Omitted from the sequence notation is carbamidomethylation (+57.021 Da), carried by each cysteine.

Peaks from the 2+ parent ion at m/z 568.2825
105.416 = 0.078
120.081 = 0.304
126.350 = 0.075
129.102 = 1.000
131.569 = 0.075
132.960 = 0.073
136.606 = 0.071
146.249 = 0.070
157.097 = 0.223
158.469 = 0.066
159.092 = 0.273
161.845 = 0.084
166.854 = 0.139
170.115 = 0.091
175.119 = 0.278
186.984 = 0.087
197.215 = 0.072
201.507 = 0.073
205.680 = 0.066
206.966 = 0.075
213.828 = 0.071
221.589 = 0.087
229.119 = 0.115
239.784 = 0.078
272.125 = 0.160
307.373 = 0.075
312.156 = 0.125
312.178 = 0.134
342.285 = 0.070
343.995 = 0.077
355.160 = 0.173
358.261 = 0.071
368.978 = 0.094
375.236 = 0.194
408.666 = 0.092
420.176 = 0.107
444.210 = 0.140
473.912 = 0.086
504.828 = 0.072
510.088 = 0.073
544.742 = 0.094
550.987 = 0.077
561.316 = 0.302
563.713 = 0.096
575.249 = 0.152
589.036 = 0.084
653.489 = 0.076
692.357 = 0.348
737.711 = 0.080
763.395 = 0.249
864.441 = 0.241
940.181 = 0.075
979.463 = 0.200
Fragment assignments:
129.102 a1
692.357 y5
561.316 y4
175.119 y1
159.092 immonium W
763.395 y6
864.441 y7
157.097 b1
979.463 y8
375.236 y3
355.160 b3-H2O
272.125 b2
575.249 b5
444.210 b4
Putative peptide: [Carbamyl]-LDTAMWLSR (firm, 99%)
Elemental formula: C49H78N14O15S | Bond coverage: 7 of 8 | From protein: Transmembrane protein 33 (TMEM33, P57088) | Neutral mass: 1134.550 Da

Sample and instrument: The sample was prepared from Homo sapiens. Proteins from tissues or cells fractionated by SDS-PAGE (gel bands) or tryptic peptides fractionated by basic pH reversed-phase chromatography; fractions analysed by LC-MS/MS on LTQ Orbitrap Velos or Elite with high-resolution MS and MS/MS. Sample details: clinical group: histologically normal; time: adult; material: monocytes; extract: basic reversed-phase peptide fractionation; method: basic reversed-phase fractionation, LTQ Orbitrap Velos; fraction: 17. The enzyme used for digestion was trypsin. Spectra were acquired by HCD fragmentation.